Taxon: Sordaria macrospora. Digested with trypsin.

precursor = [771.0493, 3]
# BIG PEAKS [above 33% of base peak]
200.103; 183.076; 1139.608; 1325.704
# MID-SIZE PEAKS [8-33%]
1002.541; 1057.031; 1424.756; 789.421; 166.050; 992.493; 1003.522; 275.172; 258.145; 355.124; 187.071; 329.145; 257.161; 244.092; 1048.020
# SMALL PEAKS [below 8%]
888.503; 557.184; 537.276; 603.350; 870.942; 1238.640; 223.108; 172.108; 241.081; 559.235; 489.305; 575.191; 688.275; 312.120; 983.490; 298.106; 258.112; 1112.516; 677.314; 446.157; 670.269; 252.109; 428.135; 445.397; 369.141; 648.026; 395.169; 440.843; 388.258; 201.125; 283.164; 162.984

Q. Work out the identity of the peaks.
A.
275.17 → y2
388.26 → y3
489.31 → y4
603.35 → y5
789.42 → y6
888.50 → y7
1002.54 → y8
1139.61 → y9
1238.64 → y10
1325.70 → y11
1424.76 → y12
200.10 → b2
329.15 → b3
257.16 → y2-H2O
258.15 → y2-NH3
983.49 → y18-NH3++
1048.02 → y19-NH3++
183.08 → b2-NH3
312.12 → b3-NH3
369.14 → b4-NH3
172.11 → a2
187.07 → internal EG
244.09 → internal EGG
252.11 → internal HN

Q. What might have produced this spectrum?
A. AQEGGESDIVSVHNVWNTLQK
Probability: 99%

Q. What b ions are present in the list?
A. b2 and b3.

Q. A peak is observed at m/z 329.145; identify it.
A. The signal at m/z 329.145 corresponds to b3, namely the first 3 residues (AQE), charge 1+.